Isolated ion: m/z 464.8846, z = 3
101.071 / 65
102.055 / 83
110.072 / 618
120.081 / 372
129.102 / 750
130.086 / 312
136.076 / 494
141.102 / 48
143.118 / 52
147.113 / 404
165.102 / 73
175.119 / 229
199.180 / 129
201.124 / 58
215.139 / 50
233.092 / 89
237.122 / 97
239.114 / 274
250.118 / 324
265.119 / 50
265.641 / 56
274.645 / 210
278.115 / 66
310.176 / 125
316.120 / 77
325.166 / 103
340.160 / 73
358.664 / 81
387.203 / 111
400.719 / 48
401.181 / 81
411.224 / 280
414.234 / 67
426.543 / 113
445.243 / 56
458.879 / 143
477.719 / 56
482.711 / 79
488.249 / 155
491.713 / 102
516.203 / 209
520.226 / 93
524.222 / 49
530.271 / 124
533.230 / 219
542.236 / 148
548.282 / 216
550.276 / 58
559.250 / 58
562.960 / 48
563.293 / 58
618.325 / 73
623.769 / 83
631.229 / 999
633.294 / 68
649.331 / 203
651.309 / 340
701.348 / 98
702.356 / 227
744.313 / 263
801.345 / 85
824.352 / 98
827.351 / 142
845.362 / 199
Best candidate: DDREDITHTYK
P(correct): 99%
Mods: none
Precursor mass error: +0.2 ppm
Intensity explained: 68%
Cleavages seen: 8 of 10
Protein match: Protein-glutamine gamma-glutamyltransferase 2 (Tgm2, P21981)
Residues: 434-444
Observed mass: 1391.632 Da
Residues whose order the peaks leave open: D2-E4
What each peak is:
- 102.055: imm(E)
- 110.072: imm(H)
- 129.102: y1-18
- 130.086: y1-17
- 136.076: imm(Y)
- 147.113: y1
- 215.139: int IT
- 237.122: int TY-28
- 239.114: int TH
- 265.119: int TY
- 265.641: y4-18^2
- 274.645: y4^2
- 310.176: y2
- 316.120: b5^2
- 325.166: y5^2
- 340.160: int THT
- 411.224: y3
- 426.543: y10^3
- 458.879: prec-18^3
- 482.711: b8-18^2
- 491.713: b8^2
- 516.203: b4
- 530.271: y4-18
- 533.230: b9-18^2
- 542.236: b9^2
- 548.282: y4
- 623.769: b10^2
- 631.229: b5
- 649.331: y5
- 744.313: b6
- 827.351: b7-18
- 845.362: b7

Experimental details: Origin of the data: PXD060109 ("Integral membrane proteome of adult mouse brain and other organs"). The sample analysed here came from Mus musculus. Sample conditions: genotype: wild type; material: bladder; extract: integral membrane fraction (carbonate-extracted); time: adult. The proteins underwent trypsin digestion.